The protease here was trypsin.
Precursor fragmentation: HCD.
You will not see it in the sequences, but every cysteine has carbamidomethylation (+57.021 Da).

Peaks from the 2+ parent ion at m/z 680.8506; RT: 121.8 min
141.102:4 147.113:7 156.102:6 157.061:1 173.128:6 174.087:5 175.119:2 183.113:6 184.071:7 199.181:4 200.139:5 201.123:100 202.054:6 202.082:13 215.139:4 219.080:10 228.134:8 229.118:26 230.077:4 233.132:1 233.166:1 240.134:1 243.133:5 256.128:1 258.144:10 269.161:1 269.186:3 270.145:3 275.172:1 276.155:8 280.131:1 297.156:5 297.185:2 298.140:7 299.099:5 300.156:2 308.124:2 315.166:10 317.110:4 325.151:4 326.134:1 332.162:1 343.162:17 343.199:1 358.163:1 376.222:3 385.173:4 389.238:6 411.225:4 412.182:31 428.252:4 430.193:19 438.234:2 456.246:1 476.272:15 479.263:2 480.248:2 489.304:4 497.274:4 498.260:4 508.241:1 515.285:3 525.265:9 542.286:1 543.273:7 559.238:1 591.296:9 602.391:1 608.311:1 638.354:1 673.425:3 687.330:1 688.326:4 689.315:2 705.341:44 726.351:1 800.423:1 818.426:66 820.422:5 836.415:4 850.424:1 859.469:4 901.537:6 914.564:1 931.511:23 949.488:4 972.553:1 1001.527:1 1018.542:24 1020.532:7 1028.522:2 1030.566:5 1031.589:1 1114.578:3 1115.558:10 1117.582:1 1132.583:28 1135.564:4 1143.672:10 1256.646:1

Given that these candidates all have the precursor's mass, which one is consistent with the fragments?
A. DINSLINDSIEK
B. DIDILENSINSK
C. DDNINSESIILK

Which one? A, DINSLINDSIEK.

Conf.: confident
Identified fragments: y1 +K = 147.113 | y2 +E = 276.155 | y3 +I = 389.238 | y4 +S = 476.272 | y5 +D = 591.296 | y6 +N = 705.341 | y7 +I = 818.426 | y8 +L = 931.511 | y9 +S = 1018.542 | y10 +N = 1132.583 | b2 +DI = 229.118 | b3 +N = 343.162 | b4 +S = 430.193 | b5 +L = 543.273 | y2-H2O = 258.144 | y6-H2O = 687.330 | y10-H2O = 1114.578 | y10-NH3 = 1115.558 | b3-H2O = 325.151 | b3-NH3 = 326.134 | b4-H2O = 412.182 | b5-H2O = 525.265 | b6-H2O = 638.354 | a2 = 201.123 | a3 = 315.166 | a5 = 515.285 | int NS-CO = 174.087 | int NS-H2O = 184.071 | int IN-CO = 200.139 | int NS = 202.082 | int IE-CO = 215.139 | int IN = 228.134 | int ND = 230.077 | int IE = 243.133 | int NDS-H2O = 299.099 | int NDS = 317.110 | int INSL = 428.252 | int LIND = 456.246
Further peaks fit a co-eluting peptide: AM(+15.99)LEDIAILTGAK, charge 2, m/z 681.37; its peaks: b2 = 219.080 | y3 = 275.172 | b3 = 332.162 | y5 = 489.304 | y6 = 602.391 | y7 = 673.425 | b6 = 689.315 | y9 = 901.537